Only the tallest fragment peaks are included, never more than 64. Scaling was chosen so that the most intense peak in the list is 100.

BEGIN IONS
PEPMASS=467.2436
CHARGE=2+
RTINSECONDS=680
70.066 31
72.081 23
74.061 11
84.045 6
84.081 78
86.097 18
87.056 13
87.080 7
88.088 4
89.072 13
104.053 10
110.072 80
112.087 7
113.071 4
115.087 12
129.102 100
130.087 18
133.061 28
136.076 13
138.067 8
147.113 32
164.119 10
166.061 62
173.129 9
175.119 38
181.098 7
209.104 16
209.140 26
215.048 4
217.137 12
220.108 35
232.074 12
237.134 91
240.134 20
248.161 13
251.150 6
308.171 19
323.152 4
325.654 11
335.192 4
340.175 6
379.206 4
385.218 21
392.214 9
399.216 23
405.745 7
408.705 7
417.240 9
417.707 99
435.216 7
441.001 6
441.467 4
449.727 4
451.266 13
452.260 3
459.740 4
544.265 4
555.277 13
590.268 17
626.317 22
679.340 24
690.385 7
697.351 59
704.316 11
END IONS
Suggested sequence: VHAAYGSTK
Assignment confidence: 0.99
Other contenders: none close
Formula: C41H64N12O13
Theoretical neutral mass: 932.4716 Da
Intensity explained: 59%
From protein: Membrane-associated phosphatidylinositol transfer protein 2 (PITPNM2, Q9BZ72)
Protein's organism: Homo sapiens
Stretches of unproven order: none
Assignments: 147.113 y1, 248.161 y2, 335.192 y3, 392.214 y4, 555.277 y5, 626.317 y6, 697.351 y7, 417.707 y8 2+, 237.134 b2, 308.171 b3, 379.206 b4, 129.102 y1-H2O, 130.087 y1-NH3, 679.340 y7-H2O, 340.175 y7-H2O 2+, 408.705 y8-H2O 2+, 209.140 a2, 209.104 int(HA), 72.081 imm(V), 74.061 imm(T), 84.081 imm(K-NH3), 110.072 imm(H), 136.076 imm(Y)

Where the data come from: Species of origin: Homo sapiens. Sample details: material: peripheral blood mononuclear cell nuclear extract; treatment: none (nuclear proteome); extract: nuclear extract, FASP digest; method: label-free, SAX fractionation; fraction: SAX pH 11. The proteins were cleaved with trypsin. Fragmented by HCD.